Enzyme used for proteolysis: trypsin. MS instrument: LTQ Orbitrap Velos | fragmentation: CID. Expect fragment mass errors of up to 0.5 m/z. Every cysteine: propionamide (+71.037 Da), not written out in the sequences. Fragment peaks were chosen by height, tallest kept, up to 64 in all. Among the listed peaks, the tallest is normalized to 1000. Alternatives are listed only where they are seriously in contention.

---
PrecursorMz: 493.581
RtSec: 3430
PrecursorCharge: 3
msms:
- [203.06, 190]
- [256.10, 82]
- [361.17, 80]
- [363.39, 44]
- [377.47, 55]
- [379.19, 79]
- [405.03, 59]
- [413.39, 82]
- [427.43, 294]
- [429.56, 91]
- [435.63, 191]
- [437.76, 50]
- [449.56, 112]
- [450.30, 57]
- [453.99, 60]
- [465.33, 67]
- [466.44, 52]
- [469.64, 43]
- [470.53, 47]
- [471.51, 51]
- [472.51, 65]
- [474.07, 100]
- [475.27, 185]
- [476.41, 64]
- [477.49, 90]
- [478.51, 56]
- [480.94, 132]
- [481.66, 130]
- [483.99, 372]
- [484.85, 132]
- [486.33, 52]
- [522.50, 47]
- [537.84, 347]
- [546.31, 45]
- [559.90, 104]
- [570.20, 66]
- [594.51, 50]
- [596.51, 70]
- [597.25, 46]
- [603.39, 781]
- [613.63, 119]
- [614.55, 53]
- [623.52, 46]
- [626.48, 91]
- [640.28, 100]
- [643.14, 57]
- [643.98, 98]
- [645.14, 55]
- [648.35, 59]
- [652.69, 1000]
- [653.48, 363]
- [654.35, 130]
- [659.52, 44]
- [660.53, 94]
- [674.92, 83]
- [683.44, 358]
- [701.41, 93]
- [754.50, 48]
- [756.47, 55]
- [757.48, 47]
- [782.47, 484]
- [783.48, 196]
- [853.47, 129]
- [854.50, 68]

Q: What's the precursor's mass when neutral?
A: With 1.00728 as the proton mass, (m/z − 1.00728) × 3 = 1477.721 Da.

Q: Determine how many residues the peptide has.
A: It has 13 residues.

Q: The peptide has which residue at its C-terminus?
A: R = arginine.

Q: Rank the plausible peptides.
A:
1. SSVMSIRDEIADR (prob. 98%)

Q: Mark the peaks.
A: 256.10 (b3-H2O); 361.17 (y3); 437.76 (y7(2+)); 474.07 (y4 or b5-H2O); 537.84 (y9(2+)); 559.90 (b10(2+)); 603.39 (y5 or y10(2+)); 643.98 (b12-H2O(2+) or y11-H2O(2+)); 652.69 (y11(2+) or b12(2+))

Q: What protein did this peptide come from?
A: Cytosol non-specific dipeptidase (pepD, Q189Q4), residues 364 to 376.

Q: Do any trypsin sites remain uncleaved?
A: 1 missed, following R7.

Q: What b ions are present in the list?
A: b10.

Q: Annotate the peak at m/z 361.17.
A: m/z 361.17 is due to y3, that is, the last 3 residues (ADR), charge 1+.